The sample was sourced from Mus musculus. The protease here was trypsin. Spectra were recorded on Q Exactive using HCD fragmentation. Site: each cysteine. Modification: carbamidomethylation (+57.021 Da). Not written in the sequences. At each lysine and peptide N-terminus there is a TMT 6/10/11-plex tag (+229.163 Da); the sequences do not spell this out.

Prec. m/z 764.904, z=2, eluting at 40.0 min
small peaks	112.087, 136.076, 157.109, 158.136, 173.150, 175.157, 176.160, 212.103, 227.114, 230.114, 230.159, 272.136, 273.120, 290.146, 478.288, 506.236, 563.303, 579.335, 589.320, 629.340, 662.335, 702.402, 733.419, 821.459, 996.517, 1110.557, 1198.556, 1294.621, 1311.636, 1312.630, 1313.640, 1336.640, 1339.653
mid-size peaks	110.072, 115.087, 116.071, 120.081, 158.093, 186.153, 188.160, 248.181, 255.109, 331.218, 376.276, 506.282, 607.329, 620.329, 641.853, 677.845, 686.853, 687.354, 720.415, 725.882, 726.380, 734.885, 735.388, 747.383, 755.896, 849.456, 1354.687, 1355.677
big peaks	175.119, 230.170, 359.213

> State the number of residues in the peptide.
It has 10 residues.

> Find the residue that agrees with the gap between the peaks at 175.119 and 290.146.
Gap 115.027: aspartate (D), residue mass 115.027.

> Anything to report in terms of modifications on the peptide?
No modifications to list.

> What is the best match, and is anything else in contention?
EFTLEFSRDR
Confidence: 99%

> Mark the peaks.
- 112.087: R-NH3 immonium
- 120.081: F immonium
- 157.109: y1-H2O
- 158.093: y1-NH3
- 175.119: y1
- 230.170: whole tag
- 272.136: y2-H2O
- 273.120: y2-NH3
- 290.146: y2
- 331.218: a1
- 359.213: b1
- 478.288: a2
- 506.236: internal FSRD
- 506.282: b2
- 579.335: a3
- 589.320: b3-H2O
- 607.329: b3
- 620.329: b8++
- 662.335: y5-H2O
- 677.845: b9++
- 702.402: b4-H2O
- 720.415: b4
- 755.896: precursor-H2O++
- 821.459: a5
- 849.456: b5
- 996.517: b6
- 1354.687: b9

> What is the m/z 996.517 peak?
That's b6 at m/z 996.517, in other words the first 6 residues (EFTLEF), charge 1+.

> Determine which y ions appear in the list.
y1 and y2.